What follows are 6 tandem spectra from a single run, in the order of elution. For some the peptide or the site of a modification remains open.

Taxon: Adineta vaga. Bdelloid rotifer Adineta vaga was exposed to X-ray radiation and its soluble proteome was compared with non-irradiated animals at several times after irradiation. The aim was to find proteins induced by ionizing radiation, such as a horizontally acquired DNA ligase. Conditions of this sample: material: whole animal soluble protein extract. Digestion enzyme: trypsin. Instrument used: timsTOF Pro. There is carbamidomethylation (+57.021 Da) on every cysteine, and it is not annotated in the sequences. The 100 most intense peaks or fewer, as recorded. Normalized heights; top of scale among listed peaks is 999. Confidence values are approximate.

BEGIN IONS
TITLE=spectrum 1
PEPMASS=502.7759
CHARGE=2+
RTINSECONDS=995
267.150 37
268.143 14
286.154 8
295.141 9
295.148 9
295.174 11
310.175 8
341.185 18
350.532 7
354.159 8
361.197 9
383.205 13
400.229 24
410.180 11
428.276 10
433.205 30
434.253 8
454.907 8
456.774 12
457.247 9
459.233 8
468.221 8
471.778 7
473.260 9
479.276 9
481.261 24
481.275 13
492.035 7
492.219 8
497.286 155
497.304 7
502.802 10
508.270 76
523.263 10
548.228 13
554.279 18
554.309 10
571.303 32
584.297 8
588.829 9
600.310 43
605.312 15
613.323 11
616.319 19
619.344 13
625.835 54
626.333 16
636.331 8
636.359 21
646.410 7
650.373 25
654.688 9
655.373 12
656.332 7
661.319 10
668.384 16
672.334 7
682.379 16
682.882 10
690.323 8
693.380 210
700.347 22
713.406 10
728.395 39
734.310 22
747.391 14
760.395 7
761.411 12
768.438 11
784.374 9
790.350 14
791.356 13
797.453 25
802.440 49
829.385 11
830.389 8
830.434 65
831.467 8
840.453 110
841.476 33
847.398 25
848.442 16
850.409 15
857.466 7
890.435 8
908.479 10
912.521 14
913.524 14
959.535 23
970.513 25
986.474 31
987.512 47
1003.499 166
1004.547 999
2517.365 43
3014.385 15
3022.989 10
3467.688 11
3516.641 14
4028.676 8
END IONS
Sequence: FFGRPPGAR [75%]; else none of these [25%]
Peak assignments:
m/z 400.229: y4
m/z 497.286: y5 +P
m/z 857.466: y8 +FGR
m/z 295.148: b2 +FF
m/z 508.270: b4 +GR
m/z 605.312: b5 +P
m/z 830.434: b8 +PGA
m/z 286.154: y3-NH3
m/z 383.205: y4-NH3
m/z 636.359: y6-NH3
m/z 693.380: y7-NH3
m/z 840.453: y8-NH3
m/z 267.150: a2
m/z 802.440: a8
m/z 1004.547: parent
m/z 361.197: internal-FGR

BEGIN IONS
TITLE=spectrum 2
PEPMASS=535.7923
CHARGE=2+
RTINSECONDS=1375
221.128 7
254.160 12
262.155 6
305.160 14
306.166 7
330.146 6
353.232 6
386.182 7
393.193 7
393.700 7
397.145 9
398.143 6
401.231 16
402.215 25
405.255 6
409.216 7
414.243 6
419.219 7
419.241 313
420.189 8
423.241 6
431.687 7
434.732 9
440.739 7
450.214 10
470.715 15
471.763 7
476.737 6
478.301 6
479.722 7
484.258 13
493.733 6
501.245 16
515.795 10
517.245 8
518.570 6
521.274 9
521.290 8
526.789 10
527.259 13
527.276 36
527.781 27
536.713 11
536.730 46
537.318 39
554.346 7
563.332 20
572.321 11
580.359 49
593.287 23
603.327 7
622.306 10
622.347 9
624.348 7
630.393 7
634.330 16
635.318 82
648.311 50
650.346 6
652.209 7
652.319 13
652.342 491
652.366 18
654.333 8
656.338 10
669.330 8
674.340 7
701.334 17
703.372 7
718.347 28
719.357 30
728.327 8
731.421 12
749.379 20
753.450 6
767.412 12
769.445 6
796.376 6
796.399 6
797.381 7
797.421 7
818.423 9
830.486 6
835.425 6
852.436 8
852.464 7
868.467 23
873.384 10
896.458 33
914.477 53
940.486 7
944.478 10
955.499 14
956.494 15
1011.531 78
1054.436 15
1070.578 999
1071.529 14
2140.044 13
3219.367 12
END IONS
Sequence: RPVPSDPFR [90%]
Calculated monoisotopic mass: 1069.5669 Da | Stretches of unproven order: P4-D6
Peak assignments:
m/z 419.241: y3 +PFR
m/z 718.347: y6 +PSD
m/z 409.216: y7^2 +V
m/z 914.477: y8 +P
m/z 254.160: b2 +RP
m/z 353.232: b3 +V
m/z 652.342: b6 +PSD
m/z 749.379: b7 +P
m/z 896.458: b8 +F
m/z 305.160: y2-NH3
m/z 401.231: y3-H2O
m/z 402.215: y3-NH3
m/z 517.245: y4-NH3
m/z 701.334: y6-NH3
m/z 634.330: b6-H2O
m/z 635.318: b6-NH3
m/z 624.348: a6
m/z 868.467: a8
m/z 526.789: parent-H2O^2
m/z 527.276: parent-NH3^2
m/z 1070.578: parent
m/z 527.781: parent-NH3^2 iso1

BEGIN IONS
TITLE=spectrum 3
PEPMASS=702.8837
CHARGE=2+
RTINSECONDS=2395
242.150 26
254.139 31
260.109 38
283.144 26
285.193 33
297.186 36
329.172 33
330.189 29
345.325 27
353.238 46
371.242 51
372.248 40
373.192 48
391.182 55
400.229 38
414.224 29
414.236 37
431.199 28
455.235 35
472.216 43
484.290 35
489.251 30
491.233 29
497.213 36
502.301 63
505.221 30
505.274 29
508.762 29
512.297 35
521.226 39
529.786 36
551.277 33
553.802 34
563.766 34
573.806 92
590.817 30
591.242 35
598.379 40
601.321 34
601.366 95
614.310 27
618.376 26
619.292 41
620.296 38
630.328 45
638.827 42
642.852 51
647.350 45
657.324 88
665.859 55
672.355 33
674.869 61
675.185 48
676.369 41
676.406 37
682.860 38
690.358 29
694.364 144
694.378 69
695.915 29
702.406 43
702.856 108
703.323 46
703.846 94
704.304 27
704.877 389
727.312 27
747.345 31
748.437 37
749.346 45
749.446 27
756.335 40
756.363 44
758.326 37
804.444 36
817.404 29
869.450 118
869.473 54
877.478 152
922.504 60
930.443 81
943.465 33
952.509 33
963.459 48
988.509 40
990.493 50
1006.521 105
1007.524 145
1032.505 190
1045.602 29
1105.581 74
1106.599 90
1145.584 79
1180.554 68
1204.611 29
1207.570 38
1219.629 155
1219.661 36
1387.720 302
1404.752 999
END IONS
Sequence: GKNVEEFVNQLK [95%]
Calculated monoisotopic mass: 1403.7409 Da | Stretches of unproven order: G1-K2, N9-K12
Peak assignments:
m/z 502.301: y4
m/z 601.366: y5 +V
m/z 748.437: y6 +F
m/z 877.478: y7 +E
m/z 1006.521: y8 +E
m/z 1105.581: y9 +V
m/z 1219.629: y10 +N
m/z 657.324: b6
m/z 484.290: y4-H2O
m/z 988.509: y8-H2O
m/z 601.321: y10-H2O^2
m/z 665.859: y11-NH3^2
m/z 283.144: b3-NH3
m/z 694.364: parent-NH3^2
m/z 1404.752: parent
m/z 749.446: y6 iso1

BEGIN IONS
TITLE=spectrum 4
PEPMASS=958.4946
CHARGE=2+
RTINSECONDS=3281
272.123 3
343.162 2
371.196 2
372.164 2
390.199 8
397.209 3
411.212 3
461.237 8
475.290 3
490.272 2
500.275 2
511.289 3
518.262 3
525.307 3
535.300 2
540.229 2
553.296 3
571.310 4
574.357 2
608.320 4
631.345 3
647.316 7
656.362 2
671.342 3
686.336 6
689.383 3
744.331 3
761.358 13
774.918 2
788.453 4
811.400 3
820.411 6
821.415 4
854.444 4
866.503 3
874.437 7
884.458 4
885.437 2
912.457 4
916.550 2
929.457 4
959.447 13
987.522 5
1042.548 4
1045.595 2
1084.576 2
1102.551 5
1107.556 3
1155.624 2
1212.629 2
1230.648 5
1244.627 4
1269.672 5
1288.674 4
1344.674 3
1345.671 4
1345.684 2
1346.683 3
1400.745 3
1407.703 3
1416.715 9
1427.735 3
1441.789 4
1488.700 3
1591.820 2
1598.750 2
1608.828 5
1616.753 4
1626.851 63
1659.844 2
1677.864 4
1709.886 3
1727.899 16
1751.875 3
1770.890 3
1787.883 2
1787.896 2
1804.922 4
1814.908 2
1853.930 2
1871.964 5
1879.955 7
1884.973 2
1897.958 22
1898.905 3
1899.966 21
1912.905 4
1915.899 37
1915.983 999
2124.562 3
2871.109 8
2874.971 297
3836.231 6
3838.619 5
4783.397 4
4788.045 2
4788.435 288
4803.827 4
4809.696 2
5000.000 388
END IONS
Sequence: AFAQASQQSLYLQAAYR [30%]; else none of these [70%]
Peak assignments:
m/z 608.320: y5
m/z 884.458: y7 +YL
m/z 1084.576: y9 +SL
m/z 1212.629: y10 +Q
m/z 1427.735: y12 +SQ
m/z 1626.851: y14 +QA
m/z 1608.828: y14-H2O
m/z 686.336: b7-H2O

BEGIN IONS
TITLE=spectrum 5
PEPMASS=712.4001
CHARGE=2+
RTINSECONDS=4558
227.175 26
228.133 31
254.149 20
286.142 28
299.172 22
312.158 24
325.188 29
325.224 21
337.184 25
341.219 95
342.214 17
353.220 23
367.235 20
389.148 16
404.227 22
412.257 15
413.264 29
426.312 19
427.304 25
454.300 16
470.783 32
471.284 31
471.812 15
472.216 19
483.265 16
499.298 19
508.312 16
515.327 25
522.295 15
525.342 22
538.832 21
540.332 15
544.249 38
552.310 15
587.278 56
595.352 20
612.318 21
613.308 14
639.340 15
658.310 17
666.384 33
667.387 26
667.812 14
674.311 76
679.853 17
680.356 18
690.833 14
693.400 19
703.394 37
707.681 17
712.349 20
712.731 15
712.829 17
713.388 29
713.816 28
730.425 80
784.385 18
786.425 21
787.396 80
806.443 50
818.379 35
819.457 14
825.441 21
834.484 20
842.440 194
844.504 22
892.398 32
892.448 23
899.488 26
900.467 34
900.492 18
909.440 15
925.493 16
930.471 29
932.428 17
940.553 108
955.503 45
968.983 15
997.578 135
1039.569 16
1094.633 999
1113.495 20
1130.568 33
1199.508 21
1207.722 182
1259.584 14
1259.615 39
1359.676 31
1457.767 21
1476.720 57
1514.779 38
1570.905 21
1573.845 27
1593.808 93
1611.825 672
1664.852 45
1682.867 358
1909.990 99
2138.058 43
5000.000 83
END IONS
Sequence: TDLPGPLSQLGLGR [90%]
Calculated monoisotopic mass: 1422.7831 Da | Stretches of unproven order: T1-D2, P6-L7, S8-Q9, L10-R14
Peak assignments:
m/z 515.327: y5
m/z 730.425: y7 +SQ
m/z 940.553: y9 +PL
m/z 470.783: y9^2
m/z 997.578: y10 +G
m/z 499.298: y10^2
m/z 1094.633: y11 +P
m/z 1207.722: y12 +L
m/z 595.352: y12-H2O^2
m/z 312.158: b3-H2O
m/z 892.448: b9-NH3
m/z 703.394: parent-H2O^2
m/z 228.133: internal-GLG
m/z 299.172: internal-QLG
m/z 341.219: internal-LGLG
m/z 412.257: internal-QLGL
m/z 471.284: y9^2 iso1

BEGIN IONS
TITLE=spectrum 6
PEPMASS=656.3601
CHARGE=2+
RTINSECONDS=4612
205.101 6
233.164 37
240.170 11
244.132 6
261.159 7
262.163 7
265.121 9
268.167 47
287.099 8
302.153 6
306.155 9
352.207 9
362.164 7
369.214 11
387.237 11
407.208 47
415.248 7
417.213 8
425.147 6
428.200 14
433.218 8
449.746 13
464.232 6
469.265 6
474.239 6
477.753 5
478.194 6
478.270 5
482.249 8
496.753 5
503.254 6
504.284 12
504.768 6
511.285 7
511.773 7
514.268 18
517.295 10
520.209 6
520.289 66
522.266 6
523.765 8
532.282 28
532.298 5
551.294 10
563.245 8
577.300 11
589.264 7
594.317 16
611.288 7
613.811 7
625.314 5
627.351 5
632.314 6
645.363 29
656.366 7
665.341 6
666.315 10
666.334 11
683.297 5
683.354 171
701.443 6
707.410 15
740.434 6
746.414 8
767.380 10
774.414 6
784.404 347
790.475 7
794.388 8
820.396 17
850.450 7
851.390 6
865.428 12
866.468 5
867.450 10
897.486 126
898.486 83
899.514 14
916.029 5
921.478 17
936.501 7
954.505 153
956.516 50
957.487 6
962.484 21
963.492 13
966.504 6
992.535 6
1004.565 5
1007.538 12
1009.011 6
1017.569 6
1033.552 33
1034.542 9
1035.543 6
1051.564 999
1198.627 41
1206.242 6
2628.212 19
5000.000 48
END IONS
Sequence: LFPGITYLTMR [99%]
Calculated monoisotopic mass: 1310.7057 Da | Stretches of unproven order: M10-R11
Peak assignments:
m/z 306.155: y2 +MR
m/z 407.208: y3 +T
m/z 520.289: y4 +L
m/z 683.354: y5 +Y
m/z 784.404: y6 +T
m/z 897.486: y7 +I
m/z 954.505: y8 +G
m/z 477.753: y8^2
m/z 1051.564: y9 +P
m/z 1198.627: y10 +F
m/z 261.159: b2 +LF
m/z 665.341: y5-H2O
m/z 666.334: y5-NH3
m/z 767.380: y6-NH3
m/z 936.501: y8-H2O
m/z 1033.552: y9-H2O
m/z 774.414: b7-H2O
m/z 233.164: a2
m/z 268.167: internal-PGI
m/z 369.214: internal-PGIT
m/z 645.363: internal-PGITYL
m/z 898.486: y7 iso1